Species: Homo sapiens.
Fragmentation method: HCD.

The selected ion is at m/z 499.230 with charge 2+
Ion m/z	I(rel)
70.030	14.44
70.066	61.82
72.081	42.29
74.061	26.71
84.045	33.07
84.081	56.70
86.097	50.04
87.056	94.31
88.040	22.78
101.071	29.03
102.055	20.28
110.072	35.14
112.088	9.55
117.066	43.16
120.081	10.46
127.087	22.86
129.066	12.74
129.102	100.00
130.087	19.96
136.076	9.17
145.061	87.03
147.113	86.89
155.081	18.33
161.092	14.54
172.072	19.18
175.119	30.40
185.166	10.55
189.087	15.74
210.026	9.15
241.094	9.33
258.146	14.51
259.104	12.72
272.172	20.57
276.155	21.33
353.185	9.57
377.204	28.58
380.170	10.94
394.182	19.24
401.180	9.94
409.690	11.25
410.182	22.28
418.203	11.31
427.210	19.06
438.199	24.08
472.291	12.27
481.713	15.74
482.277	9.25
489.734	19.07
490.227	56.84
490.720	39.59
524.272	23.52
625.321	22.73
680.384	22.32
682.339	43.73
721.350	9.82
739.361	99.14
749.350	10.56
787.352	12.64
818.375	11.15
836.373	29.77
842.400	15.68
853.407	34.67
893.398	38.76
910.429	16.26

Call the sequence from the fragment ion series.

The precursor, m/z 499.230 with charge state 2+, has neutral mass 996.445 Da.

Here is the y series, read from the C-terminus and starting from water plus a proton (19.018):
y1 147.113: +128.095 = K
y2 276.155: +129.042 = E
y3 377.204: +101.049 = T
y4 524.272: +147.068 = F
y5 625.321: +101.049 = T
y6 682.339: +57.018 = G
y7 739.361: +57.022 = G
y8 853.407: +114.046 = N
y9 910.429: +57.022 = G
MH+ minus the last y ion: 87.02 = S

b ions, from the N-terminus, starting at a proton (1.007):
b2 145.061: +144.054 = perhaps G + S (order unknown)
b3 259.104: +114.043 = N

This spectrum was matched to SGNGGTFTEK, which has a computed mass of 996.451 Da.

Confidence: probable
Interpreted peaks: 147.113 -> y1; 276.155 -> y2; 377.204 -> y3; 524.272 -> y4; 625.321 -> y5; 682.339 -> y6; 739.361 -> y7; 853.407 -> y8; 427.210 -> y8 2+; 910.429 -> y9; 145.061 -> b2; 259.104 -> b3; 129.102 -> y1-H2O; 130.087 -> y1-NH3; 258.146 -> y2-H2O; 721.350 -> y7-H2O; 836.373 -> y8-NH3; 418.203 -> y8-H2O 2+; 893.398 -> y9-NH3; 241.094 -> b3-H2O; 117.066 -> a2; 490.227 -> prec-H2O 2+; 490.720 -> prec-NH3 2+; 172.072 -> int. GN; 74.061 -> T immonium; 84.045 -> E-H2O immonium; 84.081 -> K-NH3 immonium; 87.056 -> N immonium; 102.055 -> E immonium; 120.081 -> F immonium